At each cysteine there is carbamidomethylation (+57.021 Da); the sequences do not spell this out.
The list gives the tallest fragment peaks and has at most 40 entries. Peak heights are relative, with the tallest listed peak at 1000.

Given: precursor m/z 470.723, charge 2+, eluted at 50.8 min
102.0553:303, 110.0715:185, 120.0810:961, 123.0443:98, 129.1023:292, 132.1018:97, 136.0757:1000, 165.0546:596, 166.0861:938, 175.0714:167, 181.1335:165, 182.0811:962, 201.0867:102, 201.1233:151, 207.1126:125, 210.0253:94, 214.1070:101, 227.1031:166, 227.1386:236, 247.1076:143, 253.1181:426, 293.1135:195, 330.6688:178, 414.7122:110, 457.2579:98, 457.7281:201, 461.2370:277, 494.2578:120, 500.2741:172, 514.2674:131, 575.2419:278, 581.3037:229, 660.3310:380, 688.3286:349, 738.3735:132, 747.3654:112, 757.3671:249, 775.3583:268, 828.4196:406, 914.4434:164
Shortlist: {"DSERSISF": "almost certain"}
Chemical formula: C39H61N11O16
Monoisotopic mass: 939.4298 Da
Bonds covered: 4 of 7
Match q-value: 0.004
Protein match: AP-2 complex subunit mu (AP2M1, Q96CW1)
Protein positions: 258-265
Observed mass: 939.431 Da
Residues the ladder does not order: D1-S2, E3-S5
Assignments:
102.06	imm E
120.08	imm F
166.09	y1
175.07	a2
253.12	y2
575.24	b5
660.33	a6
688.33	b6
738.37	y6
747.37	a7
775.36	b7

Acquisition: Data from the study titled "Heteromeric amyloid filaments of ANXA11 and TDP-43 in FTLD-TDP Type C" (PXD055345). The biological source of the sample is Homo sapiens. Sarkosyl-insoluble filaments, HFIP disassembly, urea, reduction/alkylation, chymotrypsin digestion, STAGE-tip fractionation (5-60% MeCN), nanoLC C18, Q Exactive Plus, DDA top15. Digestion was done with chymotrypsin. Fragmentation: HCD; instrument: Q Exactive Plus.